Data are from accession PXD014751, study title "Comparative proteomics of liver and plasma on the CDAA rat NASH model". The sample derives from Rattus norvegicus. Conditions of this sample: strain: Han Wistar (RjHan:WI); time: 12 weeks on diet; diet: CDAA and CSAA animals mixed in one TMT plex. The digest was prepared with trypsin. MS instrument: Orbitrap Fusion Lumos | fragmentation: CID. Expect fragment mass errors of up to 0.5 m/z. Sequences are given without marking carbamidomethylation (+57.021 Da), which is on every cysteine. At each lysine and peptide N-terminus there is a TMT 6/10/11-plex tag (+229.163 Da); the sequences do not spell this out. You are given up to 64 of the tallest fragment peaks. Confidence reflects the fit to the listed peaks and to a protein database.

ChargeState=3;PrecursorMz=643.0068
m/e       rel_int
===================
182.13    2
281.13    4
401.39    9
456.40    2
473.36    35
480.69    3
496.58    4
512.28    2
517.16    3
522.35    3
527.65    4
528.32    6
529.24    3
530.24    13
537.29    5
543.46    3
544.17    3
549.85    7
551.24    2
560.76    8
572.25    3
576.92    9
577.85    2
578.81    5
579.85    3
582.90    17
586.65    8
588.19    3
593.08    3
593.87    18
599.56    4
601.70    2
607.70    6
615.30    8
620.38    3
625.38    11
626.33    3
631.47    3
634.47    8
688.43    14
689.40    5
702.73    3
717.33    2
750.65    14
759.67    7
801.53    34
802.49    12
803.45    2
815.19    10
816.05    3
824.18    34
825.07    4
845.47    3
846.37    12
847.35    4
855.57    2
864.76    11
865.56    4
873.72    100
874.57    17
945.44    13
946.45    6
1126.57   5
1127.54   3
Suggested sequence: IITMLPSSMNSIEVY [90%]
Modifications: only the fixed ones; Theoretical neutral mass: 1926.0045 Da; Precursor mass error: -3.1 ppm; Explained intensity: 48%; Backbone bonds with an ion: 7 of 14; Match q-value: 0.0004; Protein: 3-hydroxyisobutyrate dehydrogenase, mitochondrial (Hibadh, P29266); Residues: 98-112; Species: Rattus norvegicus; Measured neutral mass: 1925.999 Da; Peptide ends: one end was not made by the enzyme
Annotated peaks: b14++ at 873.72, b13++ at 824.18, b5 at 801.53, b12-H2O++ at 750.65, b4 at 688.43, b5 iso1 at 802.49, b14-H2O++ at 864.76, b13-H2O++ at 815.19, b5++ at 401.39, b12++ at 759.67, b4 iso1 at 689.40, y10 at 1126.57, y2 at 281.13, y10 iso1 at 1127.54, y7 at 855.57, b2 at 456.40, y1 at 182.13